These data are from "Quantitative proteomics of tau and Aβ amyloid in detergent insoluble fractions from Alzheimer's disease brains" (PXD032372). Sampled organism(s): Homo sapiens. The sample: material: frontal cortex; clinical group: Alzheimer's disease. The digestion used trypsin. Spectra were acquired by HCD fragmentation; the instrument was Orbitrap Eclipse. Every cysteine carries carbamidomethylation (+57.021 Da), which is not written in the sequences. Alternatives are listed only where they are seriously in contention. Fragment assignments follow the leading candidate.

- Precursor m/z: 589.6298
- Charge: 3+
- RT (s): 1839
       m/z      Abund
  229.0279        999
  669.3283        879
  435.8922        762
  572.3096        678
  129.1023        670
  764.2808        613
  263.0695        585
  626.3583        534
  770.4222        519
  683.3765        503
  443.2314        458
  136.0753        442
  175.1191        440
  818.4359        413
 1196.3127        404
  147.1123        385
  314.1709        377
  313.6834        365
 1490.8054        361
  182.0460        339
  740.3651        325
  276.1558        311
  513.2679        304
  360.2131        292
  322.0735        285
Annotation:
- y1, 175.12
- y6²⁺, 313.68
- b4, 443.23
- y6, 626.36
- b6, 669.33
- y7, 683.38
- b7, 740.37
- y8, 770.42
Call: RNTAPEAQESGPPSGLR
Match probability: 90%
Chemical formula: C72H119N25O27
Error: -1.8 ppm
Bonds covered: 7 of 16
Source protein: Ankyrin repeat domain-containing protein 34A (ANKRD34A, Q69YU3)
Position in protein: 314-330
Observed mass: 1765.868 Da
Order taken from the database: R1-A4, P5-E6, Q8-E9, P12-L16